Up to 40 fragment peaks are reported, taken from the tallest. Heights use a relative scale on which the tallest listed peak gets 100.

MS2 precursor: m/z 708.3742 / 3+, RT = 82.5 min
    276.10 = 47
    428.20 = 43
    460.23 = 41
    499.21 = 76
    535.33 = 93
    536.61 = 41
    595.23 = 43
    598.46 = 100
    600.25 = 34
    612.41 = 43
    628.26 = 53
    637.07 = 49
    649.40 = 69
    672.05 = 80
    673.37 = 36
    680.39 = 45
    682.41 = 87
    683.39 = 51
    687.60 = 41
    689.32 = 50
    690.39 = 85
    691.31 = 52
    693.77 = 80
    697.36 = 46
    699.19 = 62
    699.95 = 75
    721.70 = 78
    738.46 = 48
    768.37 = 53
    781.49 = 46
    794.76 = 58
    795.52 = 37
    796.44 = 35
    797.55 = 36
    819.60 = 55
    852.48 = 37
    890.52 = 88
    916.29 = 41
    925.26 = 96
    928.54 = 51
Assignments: 535.33: y4, 682.41: y5 +F, 781.49: y6 +V, 928.54: y7 +F, 598.46: b12(2+), 672.05: b13(2+) +F, 794.76: b15(2+) +VF, 925.26: b17(2+) +FI, 721.70: b14(2+) or y13(2+), 683.39: y5 iso1
Call: NPLLDQAEAGGEFVFFIQK
Reliability: fairly confident, 90%
PTMs: none
Elemental formula: C99H147N23O29
Calculated mass: 2122.0735 Da
Share of listed intensity explained: 32%
Cleavages seen: 5 of 18
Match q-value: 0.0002
Source protein: Preprotein translocase subunit TatC (BAE27_00980, A0A1E7YRG2)
Location: 57-75
Taxon: Acidithiobacillus caldus
Neutral mass: 2122.101 Da

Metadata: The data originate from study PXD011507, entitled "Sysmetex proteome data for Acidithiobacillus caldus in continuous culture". The sample material stems from Acidithiobacillus caldus. The digesting enzyme was trypsin. Recorded with CID fragmentation (instrument: LTQ Orbitrap Elite). Fragment m/z values are accurate only to about 0.5.